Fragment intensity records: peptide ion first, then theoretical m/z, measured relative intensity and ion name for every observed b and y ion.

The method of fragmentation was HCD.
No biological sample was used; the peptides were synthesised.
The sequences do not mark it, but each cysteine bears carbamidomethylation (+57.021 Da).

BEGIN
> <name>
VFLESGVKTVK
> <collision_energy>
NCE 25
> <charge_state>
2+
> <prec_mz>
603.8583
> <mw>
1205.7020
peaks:
(147.113,19) y1
(246.181,5) y2
(247.144,100) b2
(347.229,9) y3
(359.727,2) y7²⁺
(360.228,25) b3
(424.248,6) y8²⁺
(475.324,9) y4
(480.790,93) y9²⁺
(489.271,11) b4
(554.324,74) y10²⁺
(574.392,4) y5
(576.303,2) b5
(631.414,21) y6
(633.324,4) b6
(718.446,61) y7
(732.393,5) b7
(847.488,72) y8
(860.488,2) b8
(960.572,99) y9
(1060.604,10) b10
(1107.641,8) y10
END

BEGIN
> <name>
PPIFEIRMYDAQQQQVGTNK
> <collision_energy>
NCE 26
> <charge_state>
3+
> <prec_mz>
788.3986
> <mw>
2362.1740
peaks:
(147.113,40) y1
(261.156,20) y2
(419.225,40) y4
(518.293,40) y5
(631.816,40) b10²⁺
(774.410,40) y7
(923.451,20) b15²⁺
(1028.500,100) y17²⁺
(1085.042,20) y18²⁺
(1133.568,80) y19²⁺
END

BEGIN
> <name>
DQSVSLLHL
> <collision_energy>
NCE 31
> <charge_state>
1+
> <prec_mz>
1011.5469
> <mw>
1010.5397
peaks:
(244.093,16) b2
(269.161,100) y2
(331.125,12) b3
(382.245,36) y3
(430.193,9) b4
(495.329,7) y4
(517.225,13) b5
(582.361,20) y5
(630.309,13) b6
(743.393,12) b7
(880.452,22) b8
(896.520,7) y8
END

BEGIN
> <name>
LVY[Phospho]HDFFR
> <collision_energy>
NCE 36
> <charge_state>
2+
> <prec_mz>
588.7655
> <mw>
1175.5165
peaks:
(175.119,46) y1
(213.160,33) b2
(322.187,18) y2
(361.174,58) y5²⁺
(456.189,20) b3
(469.256,88) y3
(482.689,100) y6²⁺
(532.224,57) y7²⁺
(584.283,81) y4
(593.248,3) b4
(708.275,12) b5
(721.342,83) y5
(855.344,4) b6
(964.371,98) y6
(1063.440,23) y7
END

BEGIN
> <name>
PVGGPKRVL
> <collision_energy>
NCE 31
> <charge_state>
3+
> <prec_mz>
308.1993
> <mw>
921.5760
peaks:
(132.102,13) y1
(197.128,9) b2
(231.170,2) y2
(254.150,8) b3
(306.713,61) y5²⁺
(311.171,18) b4
(335.224,37) y6²⁺
(363.735,100) y7²⁺
(387.271,32) y3
(413.269,21) y8²⁺
(515.366,51) y4
(612.419,24) y5
(669.441,23) y6
(726.462,70) y7
END

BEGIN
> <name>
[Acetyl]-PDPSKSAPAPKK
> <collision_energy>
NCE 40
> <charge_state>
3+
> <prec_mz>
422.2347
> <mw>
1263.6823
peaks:
(147.113,20) y1
(186.634,2) y3²⁺
(255.098,11) b2
(270.679,7) y5²⁺
(275.208,26) y2
(352.150,4) b3
(372.261,100) y3
(413.761,1) y8²⁺
(439.182,1) b4
(443.298,18) y4
(457.277,2) y9²⁺
(505.803,6) y10²⁺
(540.350,40) y5
(611.388,12) y6
(654.309,9) b6
(698.420,26) y7
(725.346,3) b7
(826.515,9) y8
(913.547,15) y9
END

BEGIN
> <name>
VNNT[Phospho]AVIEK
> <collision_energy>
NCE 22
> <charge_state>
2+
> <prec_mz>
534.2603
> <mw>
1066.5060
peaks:
(147.113,31) y1
(214.119,60) b2
(276.155,46) y2
(328.162,12) b3
(389.239,74) y3
(427.705,9) y7²⁺
(484.726,100) y8²⁺
(488.308,24) y4
(509.176,5) b4
(559.345,32) y5
(580.213,11) b5
(679.281,28) b6
(740.359,13) y6
(792.365,10) b7
(854.402,91) y7
(921.408,10) b8
(968.445,45) y8
END